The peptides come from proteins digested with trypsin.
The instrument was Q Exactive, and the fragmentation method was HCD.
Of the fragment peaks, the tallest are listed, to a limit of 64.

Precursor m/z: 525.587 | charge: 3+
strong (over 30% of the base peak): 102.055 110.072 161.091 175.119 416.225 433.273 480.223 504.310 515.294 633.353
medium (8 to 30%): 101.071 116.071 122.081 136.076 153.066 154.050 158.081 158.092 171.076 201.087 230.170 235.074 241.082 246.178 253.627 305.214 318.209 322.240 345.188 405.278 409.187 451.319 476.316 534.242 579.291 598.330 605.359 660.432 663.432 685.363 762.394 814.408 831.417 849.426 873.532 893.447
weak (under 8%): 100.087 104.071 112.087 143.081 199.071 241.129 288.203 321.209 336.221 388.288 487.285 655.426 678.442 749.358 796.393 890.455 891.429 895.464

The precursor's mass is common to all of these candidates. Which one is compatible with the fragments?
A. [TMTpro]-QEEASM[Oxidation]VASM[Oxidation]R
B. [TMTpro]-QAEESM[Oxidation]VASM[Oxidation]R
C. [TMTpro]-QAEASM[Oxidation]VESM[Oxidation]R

Pick B, [TMTpro]-QAEESM[Oxidation]VASM[Oxidation]R.

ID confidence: 99%
Marked peaks: 101.071 imm(Q), 102.055 imm(E), 112.087 imm(R-NH3), 153.066 y2-NH3++, 158.092 y1-NH3, 175.119 y1, 305.214 tag ion, 345.188 y3-CH4SO, 405.278 a1, 409.187 y3, 416.225 y4-CH4SO, 433.273 b1, 476.316 a2, 480.223 y4, 487.285 b2-NH3, 504.310 b2, 515.294 y5-CH4SO, 579.291 y5, 605.359 a3, 633.353 b3, 749.358 y7-CH4SO, 762.394 b4, 831.417 b5-H2O, 849.426 b5